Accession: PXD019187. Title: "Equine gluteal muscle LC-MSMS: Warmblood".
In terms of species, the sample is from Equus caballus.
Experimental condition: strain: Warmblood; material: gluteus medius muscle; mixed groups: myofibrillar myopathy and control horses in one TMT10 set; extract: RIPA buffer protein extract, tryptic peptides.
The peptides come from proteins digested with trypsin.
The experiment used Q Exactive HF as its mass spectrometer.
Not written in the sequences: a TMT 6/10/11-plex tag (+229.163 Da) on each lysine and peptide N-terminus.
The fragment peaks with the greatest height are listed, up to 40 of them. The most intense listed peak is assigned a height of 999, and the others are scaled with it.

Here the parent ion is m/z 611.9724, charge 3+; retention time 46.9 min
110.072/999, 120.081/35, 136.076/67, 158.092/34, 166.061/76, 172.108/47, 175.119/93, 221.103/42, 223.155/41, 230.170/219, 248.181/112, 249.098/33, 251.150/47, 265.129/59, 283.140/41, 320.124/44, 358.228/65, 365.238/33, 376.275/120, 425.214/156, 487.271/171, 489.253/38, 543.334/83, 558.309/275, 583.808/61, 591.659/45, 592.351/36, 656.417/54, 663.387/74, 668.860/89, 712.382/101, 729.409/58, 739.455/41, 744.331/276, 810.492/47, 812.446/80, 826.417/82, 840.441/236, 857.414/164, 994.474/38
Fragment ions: imm. H 110.072, y6 744.331, b3 558.309, b6 840.441, tag ion 230.170, b2 487.271, y7 857.414, y3 425.214, b5 712.382, y1 175.119, a6 812.446, imm. Y 136.076, b1 358.228, HL internal 251.150, GFD internal 320.124, PGQ internal 283.140, HL-CO internal 223.155, y8 994.474, b7²⁺ 489.253, imm. F 120.081, y1-NH3 158.092
Proposed sequence: QEAPGQHLGFDYSR (confidence 99%)
Molecular formula: C78[13C]4H121N22[15N]O25 | Calculated mass: 1832.9009 Da | Mass error: -3.0 ppm | Share of listed intensity explained: 73% | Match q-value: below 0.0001 | Neutral mass: 1832.895 Da | Stretches of unproven order: P4-G5, G9-D11, Y12-S13